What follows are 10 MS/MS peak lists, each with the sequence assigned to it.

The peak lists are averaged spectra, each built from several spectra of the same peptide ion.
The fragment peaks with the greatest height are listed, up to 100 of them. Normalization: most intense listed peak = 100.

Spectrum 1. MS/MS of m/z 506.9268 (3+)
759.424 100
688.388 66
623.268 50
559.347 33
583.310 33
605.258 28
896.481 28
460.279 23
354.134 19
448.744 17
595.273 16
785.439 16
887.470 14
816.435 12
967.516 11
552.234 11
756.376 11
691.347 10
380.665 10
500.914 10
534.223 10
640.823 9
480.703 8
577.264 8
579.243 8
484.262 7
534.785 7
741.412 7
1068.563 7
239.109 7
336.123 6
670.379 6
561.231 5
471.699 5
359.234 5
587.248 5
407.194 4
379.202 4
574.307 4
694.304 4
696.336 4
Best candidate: HTDPTAHAEVTAIR (confidence 0.99)
Calculated mass: 1517.7587 Da
Cleavages seen: 11 of 13
Fragment ions:
359.234	y3
460.279	y4
559.347	y5
688.388	y6
759.424	y7
896.481	y8
448.744	y8++
967.516	y9
484.262	y9++
1068.563	y10
534.785	y10++
583.310	y11++
640.823	y12++
691.347	y13++
239.109	b2
354.134	b3
552.234	b5
623.268	b6
380.665	b7++
480.703	b9++
670.379	y6-H2O
741.412	y7-H2O
574.307	y11-H2O++
336.123	b3-H2O
534.223	b5-H2O
605.258	b6-H2O
471.699	b9-H2O++
595.273	a6
500.914	parent-H2O+++
407.194	internal-PTAH

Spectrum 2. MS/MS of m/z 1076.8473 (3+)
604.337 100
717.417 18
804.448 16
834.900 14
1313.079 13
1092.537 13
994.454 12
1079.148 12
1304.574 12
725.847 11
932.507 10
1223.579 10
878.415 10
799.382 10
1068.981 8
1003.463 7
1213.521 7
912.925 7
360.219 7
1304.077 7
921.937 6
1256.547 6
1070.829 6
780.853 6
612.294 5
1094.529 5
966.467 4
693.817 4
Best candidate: IASQLHC[Carbamidomethyl]GVAAINDFASSYMC[Carbamidomethyl]QSLPFGGVK (confidence 0.90)
Calculated mass: 3227.5202 Da
Cleavages seen: 13 of 29
Fragment ions:
360.219	y4
604.337	y6
717.417	y7
804.448	y8
932.507	y9
1092.537	y10
1223.579	y11
612.294	y11++
693.817	y12++
780.853	y14++
966.467	b9
725.847	b14++
799.382	b15++
834.900	b16++
878.415	b17++
921.937	b18++
1003.463	b19++
1068.981	b20++
1256.547	b23++
1313.079	b24++
912.925	b18-H2O++
994.454	b19-H2O++
1304.077	b24-H2O++
1304.574	b24-NH3++
1070.829	parent-H2O+++

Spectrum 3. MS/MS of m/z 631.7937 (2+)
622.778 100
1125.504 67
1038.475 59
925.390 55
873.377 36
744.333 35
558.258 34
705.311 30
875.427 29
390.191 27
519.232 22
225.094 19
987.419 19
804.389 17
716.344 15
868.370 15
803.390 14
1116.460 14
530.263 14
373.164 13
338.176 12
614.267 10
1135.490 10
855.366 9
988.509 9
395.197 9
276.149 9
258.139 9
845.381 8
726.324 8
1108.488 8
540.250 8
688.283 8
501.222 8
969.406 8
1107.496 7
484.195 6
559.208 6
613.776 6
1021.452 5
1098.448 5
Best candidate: HSLGYWENEK (confidence 0.99)
Calculated mass: 1261.5728 Da
Cleavages seen: 9 of 9
Fragment ions:
276.149	y2
390.191	y3
519.232	y4
705.311	y5
868.370	y6
925.390	y7
1038.475	y8
1125.504	y9
225.094	b2
338.176	b3
395.197	b4
558.258	b5
744.333	b6
873.377	b7
987.419	b8
1116.460	b9
258.139	y2-H2O
373.164	y3-NH3
501.222	y4-H2O
688.283	y5-NH3
1021.452	y8-NH3
1107.496	y9-H2O
1108.488	y9-NH3
540.250	b5-H2O
726.324	b6-H2O
855.366	b7-H2O
969.406	b8-H2O
1098.448	b9-H2O
530.263	a5
716.344	a6
845.381	a7
622.778	parent-H2O++
559.208	internal-WENE

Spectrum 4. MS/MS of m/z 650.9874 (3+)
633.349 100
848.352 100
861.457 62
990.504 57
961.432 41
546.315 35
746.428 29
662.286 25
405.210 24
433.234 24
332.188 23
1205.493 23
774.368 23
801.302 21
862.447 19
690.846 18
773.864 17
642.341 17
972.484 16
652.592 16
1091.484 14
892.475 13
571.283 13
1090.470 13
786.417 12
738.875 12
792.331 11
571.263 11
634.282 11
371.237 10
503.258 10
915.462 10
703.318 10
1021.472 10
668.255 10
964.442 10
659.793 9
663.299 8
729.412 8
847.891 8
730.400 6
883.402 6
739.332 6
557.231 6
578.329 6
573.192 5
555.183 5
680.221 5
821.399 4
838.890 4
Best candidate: KFEPC[Carbamidomethyl]EGIEDLSLTGQK (confidence 0.99)
Calculated mass: 1949.9404 Da
Cleavages seen: 11 of 16
Fragment ions:
332.188	y3
433.234	y4
546.315	y5
633.349	y6
746.428	y7
861.457	y8
990.504	y9
773.864	y14++
405.210	b3
662.286	b5
848.352	b7
961.432	b8
1090.470	b9
1205.493	b10
659.793	b11++
703.318	b12++
838.890	b15++
729.412	y7-NH3
972.484	y9-H2O
557.231	internal-PC[Carbamidomethyl]EGI
663.299	b5 isotope
774.368	y14++ isotope
862.447	y8 isotope
1091.484	b9 isotope

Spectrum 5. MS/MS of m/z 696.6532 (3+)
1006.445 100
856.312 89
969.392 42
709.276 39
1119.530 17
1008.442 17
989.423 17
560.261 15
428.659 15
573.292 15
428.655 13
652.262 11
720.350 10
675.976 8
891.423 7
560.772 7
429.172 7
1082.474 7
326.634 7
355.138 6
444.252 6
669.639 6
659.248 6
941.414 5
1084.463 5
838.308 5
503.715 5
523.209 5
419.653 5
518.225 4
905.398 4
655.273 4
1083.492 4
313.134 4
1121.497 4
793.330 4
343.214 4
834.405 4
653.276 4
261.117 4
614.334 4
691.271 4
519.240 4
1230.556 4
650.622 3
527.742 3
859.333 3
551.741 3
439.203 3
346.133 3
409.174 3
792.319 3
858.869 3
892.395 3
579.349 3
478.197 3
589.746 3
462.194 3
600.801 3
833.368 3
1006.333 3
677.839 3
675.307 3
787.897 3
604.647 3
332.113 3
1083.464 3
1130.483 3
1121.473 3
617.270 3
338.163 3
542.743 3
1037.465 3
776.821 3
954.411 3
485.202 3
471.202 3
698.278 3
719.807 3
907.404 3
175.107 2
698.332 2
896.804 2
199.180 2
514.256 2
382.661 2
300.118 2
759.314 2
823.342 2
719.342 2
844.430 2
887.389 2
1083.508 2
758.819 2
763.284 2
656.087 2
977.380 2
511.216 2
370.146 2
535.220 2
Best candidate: HAQDAEGM[Oxidation]LIN[Deamidated]GNFETAPR (confidence 0.95)
Calculated mass: 2086.9378 Da
Cleavages seen: 11 of 18
Fragment ions:
444.252	y4
573.292	y5
720.350	y6
834.405	y7
891.423	y8
1006.445	y9
503.715	y9++
1119.530	y10
560.261	y10++
523.209	b5
652.262	b6
326.634	b6++
709.276	b7
355.138	b7++
856.312	b8
428.659	b8++
969.392	b9
485.202	b9++
1082.474	b10
989.423	y9-NH3
551.741	y10-NH3++
691.271	b7-H2O
346.133	b7-H2O++
792.319	b8-CH4SO
838.308	b8-H2O
419.653	b8-H2O++
905.398	b9-CH4SO
941.414	a9
675.307	parent-CH4SO+++
560.772	y10++ isotope
653.276	b6 isotope
1083.464	b10 isotope
1083.492	b10 isotope

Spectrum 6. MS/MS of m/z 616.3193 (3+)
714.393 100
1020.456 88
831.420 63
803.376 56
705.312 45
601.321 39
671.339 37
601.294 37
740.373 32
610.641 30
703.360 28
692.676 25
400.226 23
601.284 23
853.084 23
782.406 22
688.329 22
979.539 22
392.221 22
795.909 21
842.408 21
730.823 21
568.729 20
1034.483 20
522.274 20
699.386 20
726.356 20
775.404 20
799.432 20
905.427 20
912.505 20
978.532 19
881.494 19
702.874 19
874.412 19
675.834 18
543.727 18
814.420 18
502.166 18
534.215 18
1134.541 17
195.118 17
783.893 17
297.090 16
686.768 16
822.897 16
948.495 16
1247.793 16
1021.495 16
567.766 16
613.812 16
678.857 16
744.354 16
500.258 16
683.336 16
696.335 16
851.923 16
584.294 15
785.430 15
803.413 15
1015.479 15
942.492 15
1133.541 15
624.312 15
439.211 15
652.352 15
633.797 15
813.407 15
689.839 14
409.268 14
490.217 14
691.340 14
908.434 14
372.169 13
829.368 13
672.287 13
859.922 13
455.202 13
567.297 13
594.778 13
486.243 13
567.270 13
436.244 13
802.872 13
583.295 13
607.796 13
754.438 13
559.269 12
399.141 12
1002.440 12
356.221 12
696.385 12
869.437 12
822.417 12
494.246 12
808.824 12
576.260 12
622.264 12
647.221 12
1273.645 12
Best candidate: KLEETLLDSIEHYEK (confidence 0.99)
Calculated mass: 1845.9360 Da
Cleavages seen: 10 of 14
Fragment ions:
439.211	y3
576.260	y4
705.312	y5
905.427	y7
1020.456	y8
1133.541	y9
567.270	y9++
803.376	y13++
859.922	y14++
500.258	b4
601.321	b5
714.393	b6
942.492	b8
1002.440	y8-H2O
583.295	b5-H2O
584.294	b5-NH3
696.385	b6-H2O
696.335	b12-NH3++
842.408	b14-NH3++
610.641	parent-NH3+++
372.169	internal-LEE
567.766	y9++ isotope
1134.541	y9 isotope

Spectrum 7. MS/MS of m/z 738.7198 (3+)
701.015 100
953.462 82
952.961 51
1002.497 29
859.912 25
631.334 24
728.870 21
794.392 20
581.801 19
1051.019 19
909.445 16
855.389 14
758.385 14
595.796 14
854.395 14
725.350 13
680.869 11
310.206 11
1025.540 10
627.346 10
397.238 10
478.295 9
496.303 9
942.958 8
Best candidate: IPVSVMMPVAHVVEWTYQK (confidence 0.99)
Calculated mass: 2213.1377 Da
Cleavages seen: 12 of 18
Fragment ions:
725.350	y5
854.395	y6
953.462	y7
728.870	y12++
794.392	y13++
859.912	y14++
909.445	y15++
952.961	y16++
1002.497	y17++
1051.019	y18++
701.015	y18+++
310.206	b3
397.238	b4
496.303	b5
627.346	b6
758.385	b7
1025.540	b10
581.801	b11++
631.334	b12++
680.869	b13++
478.295	b5-H2O
855.389	y6 isotope

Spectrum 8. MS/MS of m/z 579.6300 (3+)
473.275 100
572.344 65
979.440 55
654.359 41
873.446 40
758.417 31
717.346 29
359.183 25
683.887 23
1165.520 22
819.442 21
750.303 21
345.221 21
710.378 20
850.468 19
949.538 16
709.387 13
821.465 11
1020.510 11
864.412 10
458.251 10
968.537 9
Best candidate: KTPNEFFDWVQIGR (confidence 0.90)
Calculated mass: 1735.8682 Da
Cleavages seen: 6 of 13
Fragment ions:
345.221	y3
473.275	y4
572.344	y5
758.417	y6
873.446	y7
1020.510	y8
717.346	b6
359.183	b6++
864.412	b7
979.440	b8
1165.520	b9
750.303	internal-PNEFFD

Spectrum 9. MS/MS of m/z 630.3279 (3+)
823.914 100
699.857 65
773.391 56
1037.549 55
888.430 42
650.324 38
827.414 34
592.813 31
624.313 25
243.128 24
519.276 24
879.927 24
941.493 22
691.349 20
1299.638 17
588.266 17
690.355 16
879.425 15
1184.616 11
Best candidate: LETFVDFPIHDLDLSK (confidence 0.99)
Calculated mass: 1887.9618 Da
Cleavages seen: 9 of 15
Fragment ions:
690.355	y6
827.414	y7
1037.549	y9
519.276	y9++
1184.616	y10
592.813	y10++
1299.638	y11
650.324	y11++
699.857	y12++
773.391	y13++
823.914	y14++
888.430	y15++
243.128	b2
691.349	y12-NH3++
879.425	y15-H2O++
879.927	y15-NH3++
624.313	parent-H2O+++

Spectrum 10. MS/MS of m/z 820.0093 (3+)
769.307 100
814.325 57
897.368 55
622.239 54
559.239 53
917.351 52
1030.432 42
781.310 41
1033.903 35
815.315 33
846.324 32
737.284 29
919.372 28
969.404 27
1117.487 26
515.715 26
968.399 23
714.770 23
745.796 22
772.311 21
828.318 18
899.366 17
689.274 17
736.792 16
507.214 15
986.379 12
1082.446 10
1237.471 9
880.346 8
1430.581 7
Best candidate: KPSEDC[Carbamidomethyl]EALSSDGNAQFDDMNK (confidence 0.99)
Calculated mass: 2457.0060 Da
Cleavages seen: 11 of 21
Fragment ions:
507.214	y4
622.239	y5
769.307	y6
897.368	y7
968.399	y8
1082.446	y9
714.770	y13++
846.324	b7
917.351	b8
1030.432	b9
515.715	b9++
1117.487	b10
559.239	b10++
745.796	b14++
781.310	b15++
1033.903	b19++
880.346	y7-NH3
1237.471	y11-NH3
828.318	b7-H2O
736.792	b14-H2O++
737.284	b14-NH3++
772.311	b15-H2O++
814.325	parent-NH3+++
969.404	y8 isotope

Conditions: The biological source of the sample is Zea mays. Spectra were acquired by CID fragmentation.